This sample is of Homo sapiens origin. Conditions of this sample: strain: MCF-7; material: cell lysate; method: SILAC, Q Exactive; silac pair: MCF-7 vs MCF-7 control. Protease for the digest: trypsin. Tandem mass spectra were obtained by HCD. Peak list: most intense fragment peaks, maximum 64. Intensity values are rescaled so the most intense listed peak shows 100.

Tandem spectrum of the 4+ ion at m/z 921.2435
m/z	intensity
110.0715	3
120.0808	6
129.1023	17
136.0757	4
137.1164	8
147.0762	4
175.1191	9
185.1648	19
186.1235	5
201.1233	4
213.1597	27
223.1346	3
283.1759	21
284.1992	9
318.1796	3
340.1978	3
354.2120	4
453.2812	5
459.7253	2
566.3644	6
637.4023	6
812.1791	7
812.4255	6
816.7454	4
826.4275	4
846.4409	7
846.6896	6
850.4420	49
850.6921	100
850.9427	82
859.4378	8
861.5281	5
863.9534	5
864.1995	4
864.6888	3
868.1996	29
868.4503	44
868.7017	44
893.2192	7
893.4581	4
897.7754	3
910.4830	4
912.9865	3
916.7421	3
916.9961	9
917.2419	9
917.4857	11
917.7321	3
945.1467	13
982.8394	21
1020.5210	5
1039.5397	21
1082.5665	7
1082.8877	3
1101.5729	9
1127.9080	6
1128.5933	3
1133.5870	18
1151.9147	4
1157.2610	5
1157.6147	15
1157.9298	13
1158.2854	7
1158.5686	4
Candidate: IVAPGKGILAADESTGSIAKRLQSIGTENTEENRR (0.90)
Formula: C154H265N49O55
Share of listed intensity explained: 76%
Precursor neutral mass: 3680.945 Da
Order not fixed by the main ion series: I1-V2, P4-K6, E13-G16, S17-E28, N29-E32, N33-R34
Peaks accounted for:
y1	175.1191
a2	185.1648
b2	213.1597
y3^2+	223.1346
int PGK	283.1759
b3	284.1992
int PGKG	340.1978
int APGK	354.2120
int PGKGI	453.2812
y7^2+	459.7253
b6	566.3644
y32^4+	850.4420
y32^4+ isotope	850.6921
y32^4+ 2nd isotope	850.9427
y23^3+	859.4378
y33^4+	868.1996
y33^4+ isotope	868.4503
y33^4+ 2nd isotope	868.7017
y15-NH3^2+	893.4581
y24^3+	897.7754
prec-H2O^4+	916.7421
prec-NH3^4+	916.9961
prec-NH3^4+ isotope	917.2419
prec-NH3^4+ 2nd isotope	917.4857
prec-NH3^4+ 3rd isotope	917.7321
y26^3+	945.1467
y27^3+	982.8394
y28^3+	1020.5210
y29^3+	1039.5397
y19^2+	1101.5729
y32^3+	1133.5870
y33^3+	1157.2610